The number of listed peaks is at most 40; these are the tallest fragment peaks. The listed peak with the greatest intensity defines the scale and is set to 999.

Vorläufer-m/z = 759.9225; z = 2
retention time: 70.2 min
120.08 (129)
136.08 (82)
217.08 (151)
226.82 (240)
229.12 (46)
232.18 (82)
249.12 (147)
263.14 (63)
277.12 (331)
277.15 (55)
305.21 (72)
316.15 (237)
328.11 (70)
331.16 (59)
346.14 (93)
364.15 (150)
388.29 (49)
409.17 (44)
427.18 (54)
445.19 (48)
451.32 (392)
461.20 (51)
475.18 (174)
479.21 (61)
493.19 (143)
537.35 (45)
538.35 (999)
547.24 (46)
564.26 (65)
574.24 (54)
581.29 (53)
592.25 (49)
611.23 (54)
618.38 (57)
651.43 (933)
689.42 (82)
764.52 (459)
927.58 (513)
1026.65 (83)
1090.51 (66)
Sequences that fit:
- FESEVYILSK[TMTpro] (99%)
Mods: a TMTpro tag on K10
Molecular formula: C65[13C]7H112N12[15N]2O21
Matched intensity: 81%
Stretches of unproven order: F1-E2
Peak identities:
120.08 (129) = Imm-F
136.08 (82) = Imm-Y
217.08 (151) = internal ES
226.82 (240) = unassigned
229.12 (46) = internal EV
232.18 (82) = unassigned
249.12 (147) = a2
263.14 (63) = internal VY
277.12 (331) = b2
277.15 (55) = internal YI
305.21 (72) = whole tag
316.15 (237) = internal SEV
328.11 (70) = unassigned
331.16 (59) = unassigned
346.14 (93) = b3-H2O
364.15 (150) = b3
388.29 (49) = unassigned
409.17 (44) = unassigned
427.18 (54) = unassigned
445.19 (48) = internal ESEV
451.32 (392) = y1
461.20 (51) = unassigned
475.18 (174) = b4-H2O
479.21 (61) = internal SEVY
493.19 (143) = b4
537.35 (45) = unassigned
538.35 (999) = y2
547.24 (46) = unassigned
564.26 (65) = unassigned
574.24 (54) = unassigned
581.29 (53) = unassigned
592.25 (49) = unassigned
611.23 (54) = unassigned
618.38 (57) = unassigned
651.43 (933) = y3
689.42 (82) = unassigned
764.52 (459) = y4
927.58 (513) = y5
1026.65 (83) = y6
1090.51 (66) = unassigned

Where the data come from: Peptides were generated by digestion with trypsin. These spectra were measured on Orbitrap Fusion Lumos.